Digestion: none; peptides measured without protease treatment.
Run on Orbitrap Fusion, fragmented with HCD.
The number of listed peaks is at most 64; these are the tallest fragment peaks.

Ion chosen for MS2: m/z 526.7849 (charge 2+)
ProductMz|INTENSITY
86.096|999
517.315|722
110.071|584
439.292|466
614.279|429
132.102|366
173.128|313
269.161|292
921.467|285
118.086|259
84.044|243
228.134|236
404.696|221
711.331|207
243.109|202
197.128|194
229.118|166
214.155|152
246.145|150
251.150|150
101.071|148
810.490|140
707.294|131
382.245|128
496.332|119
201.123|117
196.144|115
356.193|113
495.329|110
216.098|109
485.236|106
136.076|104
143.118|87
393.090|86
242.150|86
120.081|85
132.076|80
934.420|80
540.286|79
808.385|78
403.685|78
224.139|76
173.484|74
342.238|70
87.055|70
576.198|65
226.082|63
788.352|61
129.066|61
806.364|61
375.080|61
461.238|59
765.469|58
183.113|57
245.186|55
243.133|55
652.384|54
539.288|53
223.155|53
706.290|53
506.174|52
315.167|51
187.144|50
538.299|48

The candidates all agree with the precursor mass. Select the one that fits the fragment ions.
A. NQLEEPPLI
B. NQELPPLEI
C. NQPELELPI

A, NQLEEPPLI. How many b and y ions match? 11 for A, 4 for B and 5 for C.

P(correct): 99%
Peak identities: immonium E-H2O (84.044); immonium L/I (86.096); a1 (87.055); immonium Q (101.071); y1 (132.102); b2-NH3 (226.082); b2 (243.109); y2 (245.186); y3 (342.238); b3 (356.193); y4 (439.292); b4 (485.236); b5 (614.279); b6 (711.331); b7 (808.385); b8 (921.467)